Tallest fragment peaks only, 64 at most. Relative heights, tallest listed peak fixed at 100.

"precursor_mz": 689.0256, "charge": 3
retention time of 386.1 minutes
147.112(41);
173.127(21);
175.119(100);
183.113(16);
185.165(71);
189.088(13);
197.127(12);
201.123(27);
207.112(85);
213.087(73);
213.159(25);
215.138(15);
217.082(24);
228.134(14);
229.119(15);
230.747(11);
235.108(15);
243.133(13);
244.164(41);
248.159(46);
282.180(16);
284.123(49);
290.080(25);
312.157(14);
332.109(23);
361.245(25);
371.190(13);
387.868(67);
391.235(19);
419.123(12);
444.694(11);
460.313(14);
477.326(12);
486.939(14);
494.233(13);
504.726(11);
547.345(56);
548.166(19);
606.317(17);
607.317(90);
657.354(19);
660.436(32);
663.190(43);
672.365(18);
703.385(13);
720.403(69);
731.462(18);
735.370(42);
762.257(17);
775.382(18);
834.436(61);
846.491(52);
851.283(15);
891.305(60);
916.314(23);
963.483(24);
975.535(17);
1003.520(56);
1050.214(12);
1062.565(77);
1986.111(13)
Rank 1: LHDQLLPDAVEVETNFPK (prob. 0.98)
Modifications: none | Molecular formula: C93H145N23O30 | Calculated monoisotopic mass: 2064.0528 Da | Mass error: +1.1 ppm | Cleavages seen: 11 of 17 | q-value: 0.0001 | Protein: Uncharacterized protein (TRIADDRAFT_31903, B3SA54) | Location: 503-520 | Precursor neutral mass: 2064.055 Da
What each peak is: {"y1": 147.112, "y2": 244.164, "int(PDA)": 284.123, "y3": 391.235, "b4": 494.233, "y5": 606.317, "b5": 607.317, "b6-17": 703.385, "b6": 720.403, "y6": 735.370, "y7": 834.436, "y8": 963.483, "b9": 1003.520, "y9": 1062.565}
Another precursor seems to contribute: C(+57.02)EEEDVEISEDALSVLTK (3+, m/z 689.32): y2 248.159, b2 290.080, y3 361.245, b3 419.123, y4 460.313, y5 547.345, b4 548.166, b5 663.190, y7 731.462, b6 762.257, y8 846.491, b7 891.305, y9 975.535

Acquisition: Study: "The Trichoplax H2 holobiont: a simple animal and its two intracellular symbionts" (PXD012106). The biological source of the sample is Trichoplax sp. H2. The sample: material: whole animals. The digest was prepared with trypsin. Instrument: Q Exactive; fragmentation: HCD.